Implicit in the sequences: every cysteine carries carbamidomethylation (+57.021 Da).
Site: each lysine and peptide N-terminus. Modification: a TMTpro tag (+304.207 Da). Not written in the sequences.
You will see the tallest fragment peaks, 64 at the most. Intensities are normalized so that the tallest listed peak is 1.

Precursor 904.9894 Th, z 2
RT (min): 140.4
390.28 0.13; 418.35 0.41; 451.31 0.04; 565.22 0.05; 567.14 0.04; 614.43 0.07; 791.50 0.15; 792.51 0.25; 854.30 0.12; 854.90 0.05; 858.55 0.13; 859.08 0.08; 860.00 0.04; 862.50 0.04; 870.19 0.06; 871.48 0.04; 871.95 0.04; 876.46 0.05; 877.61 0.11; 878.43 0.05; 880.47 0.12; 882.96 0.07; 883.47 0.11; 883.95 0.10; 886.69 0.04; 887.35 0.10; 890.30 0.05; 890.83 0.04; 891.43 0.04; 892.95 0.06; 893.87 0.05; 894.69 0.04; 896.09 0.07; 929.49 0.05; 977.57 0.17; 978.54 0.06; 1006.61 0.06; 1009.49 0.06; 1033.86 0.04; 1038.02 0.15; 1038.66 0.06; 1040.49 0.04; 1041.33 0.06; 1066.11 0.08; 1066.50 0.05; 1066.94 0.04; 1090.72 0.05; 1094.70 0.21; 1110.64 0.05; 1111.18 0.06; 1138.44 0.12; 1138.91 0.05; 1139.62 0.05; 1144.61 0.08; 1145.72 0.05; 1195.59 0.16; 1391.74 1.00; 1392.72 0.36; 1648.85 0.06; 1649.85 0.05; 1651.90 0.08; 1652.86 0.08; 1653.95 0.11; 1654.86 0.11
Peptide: LPVWETIVCTMR (98%)
Elemental formula: C75[13C]7H134N18[15N]2O21S2
Error: -0.4 ppm
Share of listed intensity explained: 37%
Backbone bonds with an ion: 5 of 11
Organism: Homo sapiens
Measured neutral mass: 1807.964 Da
Residues the ladder does not order: P2-V3, T6-V8, C9-R12
Fragment ions:
390.28 0.13 ?; 418.35 0.41 b1; 451.31 0.04 ?; 565.22 0.05 ?; 567.14 0.04 y4; 614.43 0.07 b3; 791.50 0.15 ?; 792.51 0.25 ?; 854.30 0.12 ?; 854.90 0.05 ?; 858.55 0.13 ?; 859.08 0.08 ?; 860.00 0.04 ?; 862.50 0.04 y7-H2O; 870.19 0.06 ?; 871.48 0.04 ?; 871.95 0.04 ?; 876.46 0.05 ?; 877.61 0.11 ?; 878.43 0.05 ?; 880.47 0.12 y7; 882.96 0.07 ?; 883.47 0.11 ?; 883.95 0.10 ?; 886.69 0.04 ?; 887.35 0.10 ?; 890.30 0.05 ?; 890.83 0.04 ?; 891.43 0.04 ?; 892.95 0.06 ?; 893.87 0.05 ?; 894.69 0.04 ?; 896.09 0.07 precursor-H2O^2+; 929.49 0.05 b5; 977.57 0.17 ?; 978.54 0.06 ?; 1006.61 0.06 ?; 1009.49 0.06 y8; 1033.86 0.04 ?; 1038.02 0.15 ?; 1038.66 0.06 ?; 1040.49 0.04 ?; 1041.33 0.06 ?; 1066.11 0.08 ?; 1066.50 0.05 ?; 1066.94 0.04 ?; 1090.72 0.05 ?; 1094.70 0.21 ?; 1110.64 0.05 ?; 1111.18 0.06 ?; 1138.44 0.12 ?; 1138.91 0.05 ?; 1139.62 0.05 ?; 1144.61 0.08 ?; 1145.72 0.05 ?; 1195.59 0.16 y9; 1391.74 1.00 y11; 1392.72 0.36 y11 13C; 1648.85 0.06 ?; 1649.85 0.05 ?; 1651.90 0.08 ?; 1652.86 0.08 ?; 1653.95 0.11 ?; 1654.86 0.11 ?

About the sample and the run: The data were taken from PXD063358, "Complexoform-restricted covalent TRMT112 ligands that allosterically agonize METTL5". The biological source of the sample is Homo sapiens. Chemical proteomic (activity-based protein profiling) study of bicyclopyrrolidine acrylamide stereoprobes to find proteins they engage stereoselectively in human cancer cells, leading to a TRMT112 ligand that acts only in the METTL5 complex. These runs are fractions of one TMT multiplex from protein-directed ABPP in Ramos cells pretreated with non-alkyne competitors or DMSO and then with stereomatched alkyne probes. Experimental condition: strain: Ramos; material: cells; extract: streptavidin enrichment of probe-labelled proteins (protein-directed ABPP); method: TMT multiplex, MS3, Orbitrap; multiplexed conditions: DMSO or competitors FWG-1A, FWG-1B, FWG-2A, FWG-2B (50 µM, 3 h) followed by alkyne probes FWG-3A, FWG-3B, FWG-4A, FWG-4B (10 µM, 1 h); fraction: 01. Digestion was done with trypsin. Fragmentation type: CID. Fragment m/z values are accurate only to about 0.5.